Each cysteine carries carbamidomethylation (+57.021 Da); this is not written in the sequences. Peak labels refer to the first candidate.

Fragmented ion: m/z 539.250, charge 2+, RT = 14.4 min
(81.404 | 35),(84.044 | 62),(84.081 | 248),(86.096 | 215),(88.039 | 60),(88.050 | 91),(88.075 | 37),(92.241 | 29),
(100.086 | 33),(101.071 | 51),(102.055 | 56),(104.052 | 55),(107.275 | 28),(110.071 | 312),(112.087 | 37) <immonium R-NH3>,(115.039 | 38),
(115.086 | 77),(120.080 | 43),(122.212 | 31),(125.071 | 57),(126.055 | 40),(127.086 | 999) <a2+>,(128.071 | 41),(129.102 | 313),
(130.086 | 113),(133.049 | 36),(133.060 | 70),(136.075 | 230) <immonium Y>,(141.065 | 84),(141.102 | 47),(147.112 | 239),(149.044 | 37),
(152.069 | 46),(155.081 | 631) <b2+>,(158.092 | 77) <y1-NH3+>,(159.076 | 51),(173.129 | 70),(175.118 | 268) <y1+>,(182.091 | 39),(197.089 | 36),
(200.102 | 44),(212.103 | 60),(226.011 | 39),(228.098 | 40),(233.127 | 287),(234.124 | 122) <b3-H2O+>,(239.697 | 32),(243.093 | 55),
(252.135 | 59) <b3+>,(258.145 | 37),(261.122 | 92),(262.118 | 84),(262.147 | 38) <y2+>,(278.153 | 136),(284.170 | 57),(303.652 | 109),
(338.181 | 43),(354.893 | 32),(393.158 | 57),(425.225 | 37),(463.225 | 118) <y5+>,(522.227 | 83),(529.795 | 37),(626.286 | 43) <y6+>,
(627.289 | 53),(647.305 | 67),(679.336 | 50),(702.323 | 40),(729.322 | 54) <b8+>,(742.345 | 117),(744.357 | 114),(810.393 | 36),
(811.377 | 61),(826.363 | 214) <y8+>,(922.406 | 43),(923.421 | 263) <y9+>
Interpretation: GPPP[Oxidation]SYGGSSR
Estimated probability: 60%
Measured neutral mass: 1076.485 Da

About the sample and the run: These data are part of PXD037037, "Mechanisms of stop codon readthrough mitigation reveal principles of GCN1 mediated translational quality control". Species listed for the study: Caenorhabditis elegans and Homo sapiens. Enzyme used for proteolysis: trypsin. Fragment spectra were generated by HCD and measured on Q Exactive HF.